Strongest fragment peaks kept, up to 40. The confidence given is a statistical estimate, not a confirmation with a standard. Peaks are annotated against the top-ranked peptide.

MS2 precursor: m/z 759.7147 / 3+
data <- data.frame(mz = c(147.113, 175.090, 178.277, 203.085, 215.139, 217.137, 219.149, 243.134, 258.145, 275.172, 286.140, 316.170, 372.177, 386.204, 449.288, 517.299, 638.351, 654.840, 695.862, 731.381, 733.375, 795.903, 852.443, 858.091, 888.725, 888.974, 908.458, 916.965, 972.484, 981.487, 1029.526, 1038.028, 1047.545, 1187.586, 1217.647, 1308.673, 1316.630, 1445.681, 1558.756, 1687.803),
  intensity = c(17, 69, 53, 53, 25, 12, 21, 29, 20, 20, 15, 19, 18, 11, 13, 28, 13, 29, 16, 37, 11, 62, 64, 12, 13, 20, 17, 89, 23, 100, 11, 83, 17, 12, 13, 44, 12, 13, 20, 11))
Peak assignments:
ion	m/z
y1 +K	147.113
y2 +Q	275.172
y4 +IE	517.299
y6 +TD	733.375
y11²⁺	638.351
y12²⁺ +D	695.862
y13²⁺ +A	731.381
y14²⁺ +E	795.903
y15²⁺ +L	852.443
y16²⁺ +E	916.965
y17²⁺ +E	981.487
y18²⁺ +L	1038.028
b2 +AM	203.085
b3 +L	316.170
y2-NH3	258.145
y3-H2O	386.204
y16-NH3²⁺	908.458
y17-H2O²⁺	972.484
a2	175.090
internal TL	215.139
internal LE	243.134
internal LEE	372.177
Best candidate: AMLEELEADTARTLTDIEQK [0.99]
Chemical formula: C95H161N25O37S | Calculated mass: 2276.1206 Da | Mass error: +0.7 ppm | Cleavages seen: 12 of 19 | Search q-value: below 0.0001 | Observed mass: 2276.122 Da | Residues the ladder does not order: A1-M2, T10-L14, T15-D16, I17-E18

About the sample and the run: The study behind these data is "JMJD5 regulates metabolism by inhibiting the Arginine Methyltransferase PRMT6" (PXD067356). Species listed for the study: Homo sapiens and Mus musculus. Sample details: genotype: JMJD5 catalytically dead mutant. The protease used was trypsin. These are HCD spectra acquired on Orbitrap Fusion Lumos.